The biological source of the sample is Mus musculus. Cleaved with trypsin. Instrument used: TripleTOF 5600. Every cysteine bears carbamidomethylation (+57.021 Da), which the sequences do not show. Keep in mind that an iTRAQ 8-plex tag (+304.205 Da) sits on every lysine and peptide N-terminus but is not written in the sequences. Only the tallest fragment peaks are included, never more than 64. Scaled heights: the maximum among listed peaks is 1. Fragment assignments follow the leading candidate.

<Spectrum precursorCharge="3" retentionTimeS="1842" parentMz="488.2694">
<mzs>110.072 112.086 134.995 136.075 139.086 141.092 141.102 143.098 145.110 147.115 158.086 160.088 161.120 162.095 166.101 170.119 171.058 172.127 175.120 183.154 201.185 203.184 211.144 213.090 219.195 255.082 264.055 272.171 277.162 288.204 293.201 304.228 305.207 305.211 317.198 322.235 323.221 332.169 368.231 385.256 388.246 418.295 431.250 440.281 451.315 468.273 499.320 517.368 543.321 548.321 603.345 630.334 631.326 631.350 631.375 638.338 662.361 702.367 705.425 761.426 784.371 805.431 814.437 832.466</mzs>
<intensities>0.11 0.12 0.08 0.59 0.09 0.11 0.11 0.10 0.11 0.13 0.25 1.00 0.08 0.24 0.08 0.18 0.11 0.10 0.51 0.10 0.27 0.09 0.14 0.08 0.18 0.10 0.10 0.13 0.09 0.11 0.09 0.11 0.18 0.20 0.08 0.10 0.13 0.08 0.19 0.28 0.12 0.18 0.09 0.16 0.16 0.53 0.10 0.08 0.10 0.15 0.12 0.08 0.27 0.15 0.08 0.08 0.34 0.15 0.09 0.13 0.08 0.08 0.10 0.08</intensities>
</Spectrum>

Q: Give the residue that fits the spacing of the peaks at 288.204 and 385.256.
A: Peak-to-peak difference 97.052; matches proline (P), residue mass 97.053.

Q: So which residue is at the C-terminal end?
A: Arginine (R)

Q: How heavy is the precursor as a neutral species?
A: Neutral mass: 1461.786 Da; formula: (m/z − 1.00728) × 3.

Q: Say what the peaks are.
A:
- 175.12: y1 +R
- 288.20: y2 +L
- 385.26: y3 +P
- 548.32: y4 +Y
- 662.36: y5 +N
- 761.43: y6 +V
- 832.47: y7 +A
- 468.27: b1 +Y
- 631.35: b2 +Y
- 702.37: b3 +A
- 368.23: y3-NH3
- 440.28: a1
- 603.35: a2
- 112.09: Imm-R-NH3
- 136.08: Imm-Y
- 305.21: whole tag

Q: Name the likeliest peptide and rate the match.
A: YYAVNYPLR [0.99]

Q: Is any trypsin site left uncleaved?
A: It has none.

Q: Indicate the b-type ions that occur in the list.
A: b1, b2 and b3.